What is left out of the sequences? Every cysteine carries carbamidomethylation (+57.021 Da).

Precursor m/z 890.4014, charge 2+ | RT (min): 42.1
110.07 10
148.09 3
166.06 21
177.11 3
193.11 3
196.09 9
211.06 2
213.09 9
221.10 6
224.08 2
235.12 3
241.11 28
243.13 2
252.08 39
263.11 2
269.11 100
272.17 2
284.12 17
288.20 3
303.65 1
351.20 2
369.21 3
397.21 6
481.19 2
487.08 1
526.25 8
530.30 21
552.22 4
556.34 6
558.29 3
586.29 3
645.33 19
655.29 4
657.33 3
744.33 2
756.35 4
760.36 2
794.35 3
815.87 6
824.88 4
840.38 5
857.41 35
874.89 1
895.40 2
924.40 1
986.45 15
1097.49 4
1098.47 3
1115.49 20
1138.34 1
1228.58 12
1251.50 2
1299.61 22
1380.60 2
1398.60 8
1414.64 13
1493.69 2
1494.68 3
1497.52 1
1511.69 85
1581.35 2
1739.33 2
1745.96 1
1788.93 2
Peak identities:
m/z 288.20: y2
m/z 530.30: y4
m/z 645.33: y5
m/z 760.36: y6
m/z 857.41: y7
m/z 986.45: y8
m/z 1115.49: y9
m/z 1228.58: y10
m/z 1299.61: y11
m/z 1414.64: y12
m/z 1511.69: y13
m/z 756.35: y13++
m/z 824.88: y14++
m/z 269.11: b2
m/z 481.19: b4
m/z 552.22: b5
m/z 794.35: b7
m/z 840.38: y7-NH3
m/z 1097.49: y9-H2O
m/z 1098.47: y9-NH3
m/z 1493.69: y13-H2O
m/z 1494.68: y13-NH3
m/z 815.87: y14-H2O++
m/z 241.11: a2
m/z 213.09: int PD
m/z 235.12: int HP
m/z 243.13: int LE
m/z 284.12: int PDA
m/z 397.21: int PDAL
m/z 526.25: int PDALE
m/z 655.29: int PDALEE
m/z 110.07: H immonium
What it could be:
1) MHPDALEEPDDQNRI (almost certain)
Modifications: none | Elemental formula: C73H114N22O28S | Precursor error: -0.6 ppm | Explained intensity: 76% | Bonds covered: 12 of 14 | Protein's organism: Homo sapiens

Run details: The material is from Homo sapiens. Conditions of this sample: clinical group: histologically normal; time: adult; material: B cells; extract: basic reversed-phase peptide fractionation; method: basic reversed-phase fractionation, LTQ Orbitrap Elite; fraction: 14. The data were collected using HCD fragmentation.